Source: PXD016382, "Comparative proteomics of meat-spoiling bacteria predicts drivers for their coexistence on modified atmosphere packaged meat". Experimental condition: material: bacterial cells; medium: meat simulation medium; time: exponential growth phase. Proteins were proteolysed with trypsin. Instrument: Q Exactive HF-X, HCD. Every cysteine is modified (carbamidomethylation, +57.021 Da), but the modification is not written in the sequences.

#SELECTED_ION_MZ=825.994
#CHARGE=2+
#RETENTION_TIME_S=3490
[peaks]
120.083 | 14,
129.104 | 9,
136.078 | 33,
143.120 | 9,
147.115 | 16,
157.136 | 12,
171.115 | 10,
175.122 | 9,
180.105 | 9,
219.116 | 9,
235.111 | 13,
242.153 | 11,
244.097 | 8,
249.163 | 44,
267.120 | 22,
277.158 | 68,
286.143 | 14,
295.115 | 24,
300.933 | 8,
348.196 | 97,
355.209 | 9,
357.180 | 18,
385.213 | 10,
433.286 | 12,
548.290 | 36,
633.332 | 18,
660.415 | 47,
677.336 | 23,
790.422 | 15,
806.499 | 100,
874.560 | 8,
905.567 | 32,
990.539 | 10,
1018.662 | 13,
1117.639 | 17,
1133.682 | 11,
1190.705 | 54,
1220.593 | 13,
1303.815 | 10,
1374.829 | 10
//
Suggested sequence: IYAIGDIVPGLALAHK
Confidence: near certain
Theoretical neutral mass: 1649.9505 Da
Share of listed intensity explained: 66%
Backbone bonds with an ion: 9 of 15
Annotation:
| m/z | ion |
|---|---|
| 129.104 | y1-H2O |
| 136.078 | Y immonium |
| 143.120 | internal IG-CO |
| 147.115 | y1 |
| 171.115 | internal IG |
| 235.111 | internal YA |
| 242.153 | internal AIG |
| 249.163 | a2 |
| 277.158 | b2 |
| 286.143 | internal IGD |
| 348.196 | b3 |
| 355.209 | y3 |
| 357.180 | internal AIGD |
| 385.213 | internal GDIV |
| 633.332 | b6 |
| 806.499 | y8 |
| 905.567 | y9 |
| 1018.662 | y10 |
| 1133.682 | y11 |
| 1190.705 | y12 |
| 1374.829 | y14 |